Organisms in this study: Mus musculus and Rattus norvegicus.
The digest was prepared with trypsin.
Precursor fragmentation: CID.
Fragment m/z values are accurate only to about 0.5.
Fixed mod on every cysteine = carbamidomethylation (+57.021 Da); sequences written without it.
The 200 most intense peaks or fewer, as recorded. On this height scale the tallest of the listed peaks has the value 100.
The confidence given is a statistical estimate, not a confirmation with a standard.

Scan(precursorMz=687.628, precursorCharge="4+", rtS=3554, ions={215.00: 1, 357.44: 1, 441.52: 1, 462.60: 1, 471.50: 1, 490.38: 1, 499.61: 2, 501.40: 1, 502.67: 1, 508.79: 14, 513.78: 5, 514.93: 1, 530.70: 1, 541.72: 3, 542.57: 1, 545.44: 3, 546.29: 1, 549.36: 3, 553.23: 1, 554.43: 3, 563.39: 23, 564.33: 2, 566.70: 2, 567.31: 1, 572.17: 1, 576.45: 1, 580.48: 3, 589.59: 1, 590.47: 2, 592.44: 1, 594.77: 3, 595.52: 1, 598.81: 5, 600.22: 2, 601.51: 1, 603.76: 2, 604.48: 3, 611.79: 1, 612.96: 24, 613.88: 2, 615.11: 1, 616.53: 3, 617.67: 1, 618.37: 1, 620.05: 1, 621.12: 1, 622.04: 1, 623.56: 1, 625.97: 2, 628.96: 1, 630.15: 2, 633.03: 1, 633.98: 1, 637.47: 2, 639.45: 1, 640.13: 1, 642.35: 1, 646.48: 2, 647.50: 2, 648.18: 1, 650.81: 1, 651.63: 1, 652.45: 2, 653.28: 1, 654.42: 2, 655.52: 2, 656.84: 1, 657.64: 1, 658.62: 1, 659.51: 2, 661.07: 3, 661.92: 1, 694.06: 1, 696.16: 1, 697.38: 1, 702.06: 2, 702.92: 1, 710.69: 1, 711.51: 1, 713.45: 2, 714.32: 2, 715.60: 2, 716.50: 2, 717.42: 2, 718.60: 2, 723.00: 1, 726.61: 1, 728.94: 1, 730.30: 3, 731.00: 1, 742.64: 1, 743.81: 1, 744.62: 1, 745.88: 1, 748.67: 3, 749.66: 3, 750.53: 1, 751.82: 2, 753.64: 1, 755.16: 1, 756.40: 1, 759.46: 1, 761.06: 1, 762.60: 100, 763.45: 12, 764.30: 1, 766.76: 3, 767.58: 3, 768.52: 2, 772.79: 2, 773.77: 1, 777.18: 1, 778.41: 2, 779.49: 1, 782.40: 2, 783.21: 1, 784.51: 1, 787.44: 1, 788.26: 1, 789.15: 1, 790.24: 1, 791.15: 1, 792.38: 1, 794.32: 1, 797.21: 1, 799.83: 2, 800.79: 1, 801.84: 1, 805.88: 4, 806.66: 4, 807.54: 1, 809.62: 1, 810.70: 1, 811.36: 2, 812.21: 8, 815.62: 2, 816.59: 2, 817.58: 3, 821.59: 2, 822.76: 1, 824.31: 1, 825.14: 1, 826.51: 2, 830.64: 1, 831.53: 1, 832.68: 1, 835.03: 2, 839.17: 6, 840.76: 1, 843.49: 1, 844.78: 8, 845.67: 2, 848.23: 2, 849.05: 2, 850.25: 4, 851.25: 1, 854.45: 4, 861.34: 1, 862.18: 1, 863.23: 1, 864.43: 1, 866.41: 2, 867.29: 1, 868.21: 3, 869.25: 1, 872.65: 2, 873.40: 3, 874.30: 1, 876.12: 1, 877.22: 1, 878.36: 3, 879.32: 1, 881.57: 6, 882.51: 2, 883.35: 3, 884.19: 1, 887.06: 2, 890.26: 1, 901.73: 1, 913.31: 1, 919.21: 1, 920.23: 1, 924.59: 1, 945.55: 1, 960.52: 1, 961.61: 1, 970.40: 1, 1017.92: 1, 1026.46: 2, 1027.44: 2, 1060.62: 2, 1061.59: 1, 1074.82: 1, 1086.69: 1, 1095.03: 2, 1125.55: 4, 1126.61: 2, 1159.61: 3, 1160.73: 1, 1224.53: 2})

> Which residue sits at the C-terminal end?
Lysine, i.e. K.

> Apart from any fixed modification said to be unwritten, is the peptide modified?
Yes, it bears oxidation on M14.

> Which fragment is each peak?
y_14 2+ at 762.60, b_11 2+ at 612.96, b_10 2+ at 563.39, y_14 3+ at 508.79, y_15 2+ at 812.21, b_10 at 1125.55, b_9 at 1026.46, y_8 at 826.51, b_14 2+ at 778.41, y_7 at 713.45, b_10 isotope at 1126.61

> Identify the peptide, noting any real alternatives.
1) STEHVPPYDVVPSM(ox)RPIILVGPSLK (confidence 0.99)

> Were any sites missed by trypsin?
There are none.

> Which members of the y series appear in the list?
y7, y8, y14 and y15.

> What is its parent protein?
Voltage-dependent L-type calcium channel subunit beta-1 (Cacnb1, Q8R3Z5, Mus musculus), residues 216 to 240 (shared; other genes: 1).